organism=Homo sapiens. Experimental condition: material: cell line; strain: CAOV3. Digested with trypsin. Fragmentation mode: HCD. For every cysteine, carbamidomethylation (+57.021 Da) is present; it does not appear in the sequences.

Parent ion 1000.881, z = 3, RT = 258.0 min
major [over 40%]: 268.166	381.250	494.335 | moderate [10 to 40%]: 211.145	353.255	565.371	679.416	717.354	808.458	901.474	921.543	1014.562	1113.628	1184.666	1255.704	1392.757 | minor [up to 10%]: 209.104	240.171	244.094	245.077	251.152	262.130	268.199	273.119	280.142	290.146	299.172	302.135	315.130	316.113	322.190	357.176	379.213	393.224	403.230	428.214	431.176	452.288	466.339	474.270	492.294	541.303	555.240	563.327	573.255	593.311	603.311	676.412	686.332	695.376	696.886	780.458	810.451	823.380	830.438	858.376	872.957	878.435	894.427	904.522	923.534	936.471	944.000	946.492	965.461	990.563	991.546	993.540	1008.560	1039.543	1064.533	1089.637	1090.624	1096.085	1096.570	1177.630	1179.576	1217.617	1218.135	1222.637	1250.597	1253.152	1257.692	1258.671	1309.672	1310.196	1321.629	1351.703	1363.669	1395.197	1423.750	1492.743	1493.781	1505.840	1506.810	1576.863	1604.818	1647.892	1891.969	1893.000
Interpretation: [+42.0106]-IGGILANELSVDEAALHAAVIAINEAIDR [fairly high]
Chemical formula: C131H218N36O44 | Protein's organism: Homo sapiens | Measured neutral mass: 2999.621 Da | Residues whose order the peaks leave open: I1-I4, N7-E8, S10-V11, D12-E13, D28-R29
Peak assignments:
y12 1255.704
y11 1184.666
y13 1392.757
y8 901.474
y9 1014.562
y10 1113.628
y6 717.354
y7 830.438
y14 1505.840
y4 474.270
y25 2+ 1309.672
y15 1576.863
y24 2+ 1253.152
int. LANE 428.214
y2 290.146
y23 2+ 1217.617
y16 1647.892
int. DEA 316.113
int. ANE 315.130
y21 2+ 1096.085
int. SVDE 431.176
y3 403.230
y18 1891.969
int. ALH 322.190
y13 2+ 696.886
b10-NH3 993.540
b8 810.451
y20 2+ 1039.543
y5 603.311
int. SVD 302.135
y18 2+ 946.492
int. LAN 299.172
b9 923.534
int. AALH 393.224
int. HAA 280.142
int. NEL 357.176
y2-NH3 273.119